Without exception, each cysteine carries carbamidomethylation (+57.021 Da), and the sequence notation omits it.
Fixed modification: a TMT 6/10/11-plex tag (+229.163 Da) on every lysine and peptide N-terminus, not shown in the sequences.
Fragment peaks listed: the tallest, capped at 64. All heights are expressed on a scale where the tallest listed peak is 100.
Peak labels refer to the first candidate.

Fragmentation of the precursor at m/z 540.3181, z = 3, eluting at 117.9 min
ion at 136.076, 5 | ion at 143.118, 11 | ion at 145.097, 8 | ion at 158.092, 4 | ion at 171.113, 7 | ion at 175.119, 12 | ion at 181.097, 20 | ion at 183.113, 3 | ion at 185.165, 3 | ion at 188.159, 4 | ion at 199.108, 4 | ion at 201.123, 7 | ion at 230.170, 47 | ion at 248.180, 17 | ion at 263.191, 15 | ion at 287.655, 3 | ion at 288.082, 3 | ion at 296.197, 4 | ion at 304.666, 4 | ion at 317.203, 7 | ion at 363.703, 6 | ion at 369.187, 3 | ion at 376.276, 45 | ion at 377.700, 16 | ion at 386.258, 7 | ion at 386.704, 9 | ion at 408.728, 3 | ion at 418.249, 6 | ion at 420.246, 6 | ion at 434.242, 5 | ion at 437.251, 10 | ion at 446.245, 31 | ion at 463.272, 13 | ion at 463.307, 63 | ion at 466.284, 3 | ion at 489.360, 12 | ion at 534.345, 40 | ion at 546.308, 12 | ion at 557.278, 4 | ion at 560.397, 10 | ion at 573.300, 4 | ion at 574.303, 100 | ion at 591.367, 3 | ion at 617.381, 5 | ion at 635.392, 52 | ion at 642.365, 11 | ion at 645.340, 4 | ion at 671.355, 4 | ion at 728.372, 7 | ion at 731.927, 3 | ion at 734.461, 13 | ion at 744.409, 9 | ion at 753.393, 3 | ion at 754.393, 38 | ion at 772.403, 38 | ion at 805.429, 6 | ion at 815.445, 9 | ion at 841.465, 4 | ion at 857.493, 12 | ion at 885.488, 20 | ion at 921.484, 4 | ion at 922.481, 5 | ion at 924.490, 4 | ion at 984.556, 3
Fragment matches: 171.113 int(PT-CO) | 181.097 int(PT-H2O) | 183.113 int(VT-H2O) | 199.108 int(PT) | 201.123 int(VT) | 230.170 tag ion | 317.203 b_1 | 376.276 y_1 | 418.249 a_2 | 446.245 b_2 | 463.307 y_2 | 466.284 y_7-NH3++ | 534.345 y_3 | 546.308 a_3 | 557.278 b_3-NH3 | 574.303 b_3 | 617.381 y_4-H2O | 635.392 y_4 | 671.355 b_4 | 734.461 y_5 | 744.409 a_5 | 754.393 b_5-H2O | 772.403 b_5 | 857.493 a_6 | 885.488 b_6 | 984.556 b_7
Rank 1: SEQPTLVTASK
Posterior probability: 99%
Also possible: none
PTMs: only the fixed ones
Elemental formula: C65[13C]8H125N15[15N]2O23
Precursor mass error: -1.1 ppm
Share of listed intensity explained: 70%
Cleavages seen: 10 of 10
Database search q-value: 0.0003
Protein match: WD repeat-containing protein 75 (WDR75, Q8IWA0)
Residues: 456-466
Taxon: Homo sapiens
Residues the ladder does not order: none

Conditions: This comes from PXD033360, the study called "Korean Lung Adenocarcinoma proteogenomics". The specimen is from Homo sapiens. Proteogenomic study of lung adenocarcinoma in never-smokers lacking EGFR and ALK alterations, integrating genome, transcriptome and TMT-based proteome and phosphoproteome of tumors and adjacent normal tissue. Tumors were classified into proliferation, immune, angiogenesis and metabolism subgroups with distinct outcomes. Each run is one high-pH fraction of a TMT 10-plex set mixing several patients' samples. Experimental condition: material: lung tissue; clinical group: never-smoker lung adenocarcinoma without EGFR or ALK alteration; extract: tryptic peptides, high-pH reversed-phase fraction, global proteome; fraction: 15. enzyme=trypsin. MS instrument: Q Exactive | fragmentation: HCD.